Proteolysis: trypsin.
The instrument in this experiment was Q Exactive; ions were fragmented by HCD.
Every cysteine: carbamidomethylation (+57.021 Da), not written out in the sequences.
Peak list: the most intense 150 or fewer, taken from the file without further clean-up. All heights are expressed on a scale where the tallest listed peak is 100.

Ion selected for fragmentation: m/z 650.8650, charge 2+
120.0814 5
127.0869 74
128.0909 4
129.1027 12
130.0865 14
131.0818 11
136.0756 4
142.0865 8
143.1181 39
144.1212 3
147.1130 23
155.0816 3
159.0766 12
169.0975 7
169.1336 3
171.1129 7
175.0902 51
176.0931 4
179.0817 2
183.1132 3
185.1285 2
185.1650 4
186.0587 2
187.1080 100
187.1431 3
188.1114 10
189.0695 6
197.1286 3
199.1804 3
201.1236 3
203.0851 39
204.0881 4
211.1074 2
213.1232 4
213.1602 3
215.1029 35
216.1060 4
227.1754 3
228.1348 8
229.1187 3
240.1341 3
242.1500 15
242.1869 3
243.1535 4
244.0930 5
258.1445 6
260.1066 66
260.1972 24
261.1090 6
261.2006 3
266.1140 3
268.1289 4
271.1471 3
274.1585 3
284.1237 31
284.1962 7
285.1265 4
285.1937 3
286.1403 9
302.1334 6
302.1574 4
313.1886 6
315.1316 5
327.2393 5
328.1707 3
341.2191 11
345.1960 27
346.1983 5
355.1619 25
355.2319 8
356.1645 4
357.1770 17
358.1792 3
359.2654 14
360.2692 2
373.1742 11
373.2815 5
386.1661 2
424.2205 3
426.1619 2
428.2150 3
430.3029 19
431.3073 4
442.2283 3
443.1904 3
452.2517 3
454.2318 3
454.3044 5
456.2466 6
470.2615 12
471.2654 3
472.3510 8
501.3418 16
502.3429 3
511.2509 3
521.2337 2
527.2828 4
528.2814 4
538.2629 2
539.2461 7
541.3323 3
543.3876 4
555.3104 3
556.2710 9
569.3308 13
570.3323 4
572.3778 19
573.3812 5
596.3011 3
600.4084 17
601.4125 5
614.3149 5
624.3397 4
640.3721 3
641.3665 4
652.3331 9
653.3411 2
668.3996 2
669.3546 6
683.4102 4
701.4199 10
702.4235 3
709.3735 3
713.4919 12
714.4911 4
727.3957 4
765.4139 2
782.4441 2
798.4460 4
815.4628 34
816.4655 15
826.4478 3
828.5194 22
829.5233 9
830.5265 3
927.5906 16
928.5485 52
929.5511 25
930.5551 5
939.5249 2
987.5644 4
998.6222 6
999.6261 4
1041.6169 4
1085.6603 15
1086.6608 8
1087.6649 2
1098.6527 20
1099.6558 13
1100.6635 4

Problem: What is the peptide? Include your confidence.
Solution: AMGILNEAAGLIK
P(correct): 99%

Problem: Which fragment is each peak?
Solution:
129.1027  y1-H2O
130.0865  y1-NH3
147.1130  y1
175.0902  a2
176.0931  a2 isotope
203.0851  b2
204.0881  b2 isotope
242.1500  internal AGL
242.1869  y2-H2O
243.1535  internal AGL isotope
260.1066  b3
260.1972  y2
261.1090  b3 isotope
261.2006  y2 isotope
284.1962  internal GIL
313.1886  internal AAGL
315.1316  internal NEA
341.2191  internal ILN
355.2319  internal AGLI
357.1770  internal LNE
358.1792  internal LNE isotope
373.2815  y3
386.1661  internal NEAA
428.2150  internal LNEA
430.3029  y4
431.3073  y4 isotope
470.2615  internal ILNE
471.2654  internal ILNE isotope
501.3418  y5
502.3429  y5 isotope
572.3778  y6
573.3812  y6 isotope
683.4102  y7-H2O
701.4199  y7
702.4235  y7 isotope
815.4628  y8
816.4655  y8 isotope
928.5485  y9
929.5511  y9 isotope
930.5551  y9 2nd isotope
1098.6527  y11
1099.6558  y11 isotope
1100.6635  y11 2nd isotope
Probably mixed in: DVSAVDLGAIVIK (2+), giving b2 215.1029, b3 302.1334, y3 359.2654, b4 373.1742, y4 472.3510, y5 543.3876, y6 600.4084, y7 713.4919, y8 828.5194, y9 927.5906, y10 998.6222, y11 1085.6603